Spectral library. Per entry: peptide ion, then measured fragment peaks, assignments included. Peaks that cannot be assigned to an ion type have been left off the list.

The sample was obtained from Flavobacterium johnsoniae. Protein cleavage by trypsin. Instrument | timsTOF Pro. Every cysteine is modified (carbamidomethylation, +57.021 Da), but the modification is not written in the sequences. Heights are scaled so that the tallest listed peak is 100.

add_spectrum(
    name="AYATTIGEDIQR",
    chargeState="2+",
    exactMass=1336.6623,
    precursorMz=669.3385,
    mz_array=[306.141, 389.180, 407.188, 416.260, 457.242, 490.224, 603.309, 621.321, 642.320, 660.327, 699.329, 717.352, 830.435, 931.485, 1032.538, 1103.562],
    intensity_array=[16, 16, 22, 16, 9, 37, 16, 7, 8, 35, 11, 100, 65, 52, 22, 14],
    assignment=["b3", "b4-H2O", "b4", "y3", "y8-H2O(2+)", "b5-H2O", "b6-H2O", "b6", "y5-H2O", "y5", "y6-H2O", "y6", "y7", "y8", "y9", "y10"]
)
Confidence: 0.99

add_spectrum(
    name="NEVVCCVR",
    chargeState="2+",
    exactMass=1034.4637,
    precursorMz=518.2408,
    mz_array=[226.083, 396.698, 434.220, 442.228, 576.237, 594.256, 693.320, 792.384, 921.423],
    intensity_array=[15, 14, 11, 17, 14, 54, 100, 49, 15],
    assignment=["b2-H2O", "y6(2+)", "y3", "b4", "y4-H2O", "y4", "y5", "y6", "y7"]
)
Confidence: 0.99

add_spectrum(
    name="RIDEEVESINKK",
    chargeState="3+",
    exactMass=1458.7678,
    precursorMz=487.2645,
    mz_array=[295.189, 385.220, 444.209, 514.261, 589.366, 626.284, 643.305, 742.370, 871.410, 930.448, 958.454],
    intensity_array=[21, 10, 15, 76, 45, 10, 100, 44, 8, 10, 18],
    assignment=["y5(2+)", "b3", "internal ESIN", "b4", "y5", "b5-NH3", "b5", "b6", "b7", "a8", "b8"]
)
Confidence: 0.99